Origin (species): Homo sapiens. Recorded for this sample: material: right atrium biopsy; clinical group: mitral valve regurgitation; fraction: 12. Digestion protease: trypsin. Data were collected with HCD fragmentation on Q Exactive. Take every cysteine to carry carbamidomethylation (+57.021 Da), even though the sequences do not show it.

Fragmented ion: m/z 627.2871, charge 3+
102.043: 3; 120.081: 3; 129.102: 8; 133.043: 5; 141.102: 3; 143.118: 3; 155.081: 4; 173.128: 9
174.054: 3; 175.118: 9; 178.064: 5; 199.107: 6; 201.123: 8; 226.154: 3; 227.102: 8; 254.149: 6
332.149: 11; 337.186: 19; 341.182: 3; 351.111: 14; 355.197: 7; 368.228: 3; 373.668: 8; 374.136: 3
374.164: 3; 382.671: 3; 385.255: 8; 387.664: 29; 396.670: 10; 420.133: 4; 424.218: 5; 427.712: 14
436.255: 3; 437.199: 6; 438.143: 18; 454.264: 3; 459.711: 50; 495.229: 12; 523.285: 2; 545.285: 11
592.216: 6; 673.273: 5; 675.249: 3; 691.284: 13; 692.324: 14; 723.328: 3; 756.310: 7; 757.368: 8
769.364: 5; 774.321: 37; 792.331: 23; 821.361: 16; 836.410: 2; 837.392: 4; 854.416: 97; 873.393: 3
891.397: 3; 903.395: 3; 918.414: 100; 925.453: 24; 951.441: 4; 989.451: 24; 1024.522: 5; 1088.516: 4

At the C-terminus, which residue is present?
Arginine [R].

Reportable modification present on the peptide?
Yes. Mods: oxidation to kynurenine on W2 and oxidation on M12.

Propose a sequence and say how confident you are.
CW(+3.99)SPGVTVAPEM(+15.99)CPIR (90%)

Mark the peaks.
175.118 y1, 385.255 y3, 545.285 y4, 692.324 y5, 821.361 y6, 918.414 y7, 459.711 y7^2, 989.451 y8, 495.229 y8^2, 1088.516 y9, 351.111 b2, 438.143 b3, 592.216 b5, 691.284 b6, 792.331 b7, 891.397 b8, 368.228 y3-17, 757.368 y6-64, 854.416 y7-64, 427.712 y7-64^2, 925.453 y8-64, 1024.522 y9-64, 420.133 b3-18, 673.273 b6-18, 774.321 b7-18, 873.393 b8-18, 133.043 a1, 155.081 internal-PG, 173.128 internal-VT-28, 199.107 internal-PE-28, 201.123 internal-VT, 227.102 internal-PE, 254.149 internal-PGV, 341.182 internal-SPGV, 355.197 internal-PGVT, 374.136 internal-PEM(+15.99), 454.264 internal-PGVTV

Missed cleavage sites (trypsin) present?
Missed cleavages: none.